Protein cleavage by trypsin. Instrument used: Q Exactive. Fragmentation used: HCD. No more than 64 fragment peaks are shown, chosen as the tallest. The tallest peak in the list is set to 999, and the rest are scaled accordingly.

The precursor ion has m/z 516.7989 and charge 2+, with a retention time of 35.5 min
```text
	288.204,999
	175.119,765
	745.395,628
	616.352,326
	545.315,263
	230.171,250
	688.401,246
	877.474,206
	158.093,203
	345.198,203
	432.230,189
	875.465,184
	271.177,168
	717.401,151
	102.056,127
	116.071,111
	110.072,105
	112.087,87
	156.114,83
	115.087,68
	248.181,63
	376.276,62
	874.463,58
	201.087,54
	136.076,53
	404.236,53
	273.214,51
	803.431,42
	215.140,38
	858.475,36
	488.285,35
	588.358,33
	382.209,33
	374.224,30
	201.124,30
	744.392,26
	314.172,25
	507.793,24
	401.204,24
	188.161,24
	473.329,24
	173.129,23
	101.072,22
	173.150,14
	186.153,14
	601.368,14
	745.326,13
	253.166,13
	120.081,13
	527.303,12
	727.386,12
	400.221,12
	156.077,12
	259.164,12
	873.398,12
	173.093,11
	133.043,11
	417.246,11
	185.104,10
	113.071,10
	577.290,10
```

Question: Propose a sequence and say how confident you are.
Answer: [TMT6plex]-DSIAEIR (firm, 99%)

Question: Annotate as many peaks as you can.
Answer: y1 +R (175.119), y2 +I (288.204), y3 +E (417.246), y4 +A (488.285), y5 +I (601.368), y6 +S (688.401), b1 +[TMT6plex]-D (345.198), b2 +S (432.230), b3 +I (545.315), b4 +A (616.352), b5 +E (745.395), b6 +I (858.475), y1-NH3 (158.093), y2-NH3 (271.177), y3-NH3 (400.221), b3-H2O (527.303), b5-H2O (727.386), a2 (404.236), a4 (588.358), a5 (717.401), precursor-H2O^2 (507.793), int. AE-CO (173.093), int. SI-CO (173.129), int. AE (201.087), int. SI (201.124), int. IAE (314.172), int. SIAE (401.204), imm. E (102.056), imm. R-NH3 (112.087), whole tag (230.171)

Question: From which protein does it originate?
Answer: Cohesin subunit SA (STAG2, A0A669B3P9), residues 299 to 305.